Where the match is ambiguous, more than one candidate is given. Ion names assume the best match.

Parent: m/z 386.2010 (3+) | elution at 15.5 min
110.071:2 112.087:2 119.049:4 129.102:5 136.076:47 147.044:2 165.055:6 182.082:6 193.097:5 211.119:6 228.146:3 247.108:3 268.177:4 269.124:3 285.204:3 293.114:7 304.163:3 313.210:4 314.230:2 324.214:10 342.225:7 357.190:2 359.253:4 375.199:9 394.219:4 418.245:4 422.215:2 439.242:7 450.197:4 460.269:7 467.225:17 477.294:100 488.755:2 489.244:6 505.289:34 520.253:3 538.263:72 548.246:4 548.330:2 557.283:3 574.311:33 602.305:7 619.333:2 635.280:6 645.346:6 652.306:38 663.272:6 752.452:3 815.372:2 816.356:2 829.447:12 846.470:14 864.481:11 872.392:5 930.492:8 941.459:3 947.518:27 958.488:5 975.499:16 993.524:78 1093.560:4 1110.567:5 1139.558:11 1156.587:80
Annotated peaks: 182.082 -> y1 +Y, 467.225 -> y3 +RE, 538.263 -> y4 +A, 652.306 -> y5 +N, 815.372 -> y6 +Y, 872.392 -> y7 +G, 285.204 -> b2 +RK, 342.225 -> b3 +G, 505.289 -> b4 +Y, 619.333 -> b5 +N, 846.470 -> b7 +AR, 293.114 -> y2-H2O, 450.197 -> y3-NH3, 520.253 -> y4-H2O, 635.280 -> y5-NH3, 268.177 -> b2-NH3, 324.214 -> b3-H2O, 602.305 -> b5-NH3, 829.447 -> b7-NH3, 958.488 -> b8-NH3, 314.230 -> a3, 477.294 -> a4, 1156.587 -> precursor, 228.146 -> internal AR, 357.190 -> internal ARE, 112.087 -> immonium R-NH3, 136.076 -> immonium Y
Candidate: RKGYNAREY
Posterior probability: 99%
Elemental formula: C50H77N17O15 | Theoretical neutral mass: 1155.5785 Da | Precursor error: +2.3 ppm | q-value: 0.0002 | Observed mass: 1155.581 Da | Order not shown by the fragments: R1-K2

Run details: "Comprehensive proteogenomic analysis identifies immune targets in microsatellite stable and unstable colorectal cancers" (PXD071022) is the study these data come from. Source organism: Homo sapiens. Experimental condition: material: primary tumor tissue (colon); clinical group: colorectal adenocarcinoma; extract: HLA class I peptides (W6/32 immunoprecipitation). These peptides were analyzed without prior protease digestion. Recorded on Orbitrap Ascend.